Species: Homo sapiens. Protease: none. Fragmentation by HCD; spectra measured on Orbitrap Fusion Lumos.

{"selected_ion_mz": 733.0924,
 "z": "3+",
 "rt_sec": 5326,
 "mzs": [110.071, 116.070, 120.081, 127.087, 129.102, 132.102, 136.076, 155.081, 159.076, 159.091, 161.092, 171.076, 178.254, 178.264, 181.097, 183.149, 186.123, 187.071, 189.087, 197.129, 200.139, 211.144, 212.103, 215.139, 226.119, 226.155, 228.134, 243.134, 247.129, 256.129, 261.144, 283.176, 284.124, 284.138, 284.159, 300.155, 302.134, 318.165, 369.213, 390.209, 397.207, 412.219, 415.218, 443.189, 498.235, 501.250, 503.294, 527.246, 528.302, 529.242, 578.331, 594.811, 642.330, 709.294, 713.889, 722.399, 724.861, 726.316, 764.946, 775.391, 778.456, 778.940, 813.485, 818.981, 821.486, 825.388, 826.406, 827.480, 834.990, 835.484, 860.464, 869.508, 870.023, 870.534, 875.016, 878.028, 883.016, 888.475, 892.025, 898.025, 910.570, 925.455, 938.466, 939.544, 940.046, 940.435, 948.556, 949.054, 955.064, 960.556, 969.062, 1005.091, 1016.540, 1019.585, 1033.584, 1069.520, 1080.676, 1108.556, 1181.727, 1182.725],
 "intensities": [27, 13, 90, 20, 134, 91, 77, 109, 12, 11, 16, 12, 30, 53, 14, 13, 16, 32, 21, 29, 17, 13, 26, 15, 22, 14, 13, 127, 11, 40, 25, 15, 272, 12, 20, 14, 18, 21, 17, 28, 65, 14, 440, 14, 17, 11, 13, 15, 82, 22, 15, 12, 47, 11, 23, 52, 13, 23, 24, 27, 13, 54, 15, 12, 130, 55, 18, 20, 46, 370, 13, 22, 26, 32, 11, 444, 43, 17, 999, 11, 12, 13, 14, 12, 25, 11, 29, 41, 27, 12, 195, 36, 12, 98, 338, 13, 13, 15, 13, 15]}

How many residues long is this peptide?
The peptide is 20 residues long.

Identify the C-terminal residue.
That is leucine or isoleucine (L/I).

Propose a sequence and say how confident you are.
STITSREIQTAVRLLLPGEL, 99%

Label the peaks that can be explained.
892.025 -> b16++ | 415.218 -> y4+ | 835.484 -> b15++ | 1033.584 -> b19++ | 284.124 -> internal PGE | 969.062 -> b18++ | 243.134 -> y2-H2O+ | 155.081 -> internal PG | 132.102 -> y1+ | 528.302 -> y5+ | 397.207 -> y4-H2O+ | 778.940 -> b14++ | 722.399 -> b13++ | 883.016 -> b16-H2O++ | 949.054 -> y17++ isotope | 1005.091 -> y18++ | 187.071 -> internal GE | 197.129 -> internal TI-H2O | 948.556 -> y17++ | 775.391 -> b7+ | 261.144 -> y2+ | 940.046 -> y17-H2O++ isotope | 713.889 -> b13-NH3++ | 318.165 -> y3+ | 189.087 -> b2+ | 284.159 -> b3-H2O+ | 127.087 -> internal PG-CO | 888.475 -> b8+ | 161.092 -> a2+ | 1182.725 -> y11+ isotope | 215.139 -> internal TI | 300.155 -> y3-H2O+ | 1080.676 -> y10+ | 183.149 -> internal LP-CO | 1181.727 -> y11+ | 211.144 -> internal LP | 1016.540 -> b9+ | 594.811 -> b11++ | 159.076 -> internal GE-CO | 171.076 -> b2-H2O+ | 910.570 -> y8+ | 939.544 -> y17-H2O++ | 960.556 -> b18-NH3++ | 898.025 -> y16++

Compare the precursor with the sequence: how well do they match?
The error is +3.5 ppm relative to the theoretical m/z of 733.0899.

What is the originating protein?
Histone H2B type 1-D (H2BC5, P58876), residues 88 to 107 (shared; other genes: 12).

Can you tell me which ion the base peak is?
m/z 892.025 = b16++; the first 16 residues (STITSREIQTAVRLLL), charge 2+.